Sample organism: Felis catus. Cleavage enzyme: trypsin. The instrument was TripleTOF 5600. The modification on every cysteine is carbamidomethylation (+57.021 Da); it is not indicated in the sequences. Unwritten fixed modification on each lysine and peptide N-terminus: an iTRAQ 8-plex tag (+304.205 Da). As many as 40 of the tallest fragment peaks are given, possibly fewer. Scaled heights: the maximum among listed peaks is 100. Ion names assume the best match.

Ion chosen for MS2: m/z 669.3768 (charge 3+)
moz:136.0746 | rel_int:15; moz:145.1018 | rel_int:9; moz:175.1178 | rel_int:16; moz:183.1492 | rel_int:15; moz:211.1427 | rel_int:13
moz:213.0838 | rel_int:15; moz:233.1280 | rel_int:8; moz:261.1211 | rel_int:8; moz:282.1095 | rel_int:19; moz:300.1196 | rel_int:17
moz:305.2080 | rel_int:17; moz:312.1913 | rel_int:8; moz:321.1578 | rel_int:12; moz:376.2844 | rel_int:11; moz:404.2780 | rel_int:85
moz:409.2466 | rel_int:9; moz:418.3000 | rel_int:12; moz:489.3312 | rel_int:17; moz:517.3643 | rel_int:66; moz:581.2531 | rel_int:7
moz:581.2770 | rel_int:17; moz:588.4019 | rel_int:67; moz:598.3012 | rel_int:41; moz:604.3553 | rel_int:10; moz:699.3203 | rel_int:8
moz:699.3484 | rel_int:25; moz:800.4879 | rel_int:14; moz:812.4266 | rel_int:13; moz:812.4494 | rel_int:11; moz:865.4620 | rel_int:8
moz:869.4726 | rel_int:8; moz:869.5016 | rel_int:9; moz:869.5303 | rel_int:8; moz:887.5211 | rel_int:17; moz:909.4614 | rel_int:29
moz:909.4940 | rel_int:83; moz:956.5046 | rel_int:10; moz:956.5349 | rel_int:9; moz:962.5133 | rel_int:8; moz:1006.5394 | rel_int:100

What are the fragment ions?
Y immonium: 136.0746
y1: 175.1178
internal LP-CO: 183.1492
internal LP: 211.1427
internal PDS-H2O: 282.1095
internal PDS: 300.1196
internal PLT: 312.1913
y2-NH3: 321.1578
a1: 376.2844
b1: 404.2780
internal PPLT: 409.2466
b2: 517.3643
y4-NH3: 581.2770
b3: 588.4019
y4: 598.3012
y5: 699.3484
b5: 800.4879
y6: 812.4266
b6-H2O: 869.5016
b6: 887.5211
y7: 909.4940
y8: 1006.5394

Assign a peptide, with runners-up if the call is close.
VIAPDSLPPLTPYYR - 0.99

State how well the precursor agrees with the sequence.
That is an error of -5.3 ppm, since the calculated m/z is 669.3803.

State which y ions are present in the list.
y1, y4, y5, y6, y7 and y8.

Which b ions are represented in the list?
b1, b2, b3, b5 and b6.

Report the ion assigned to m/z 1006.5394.
m/z: 1006.5394 | Ion: y8 | Description: the last 8 residues (PPLTPYYR), charge 1+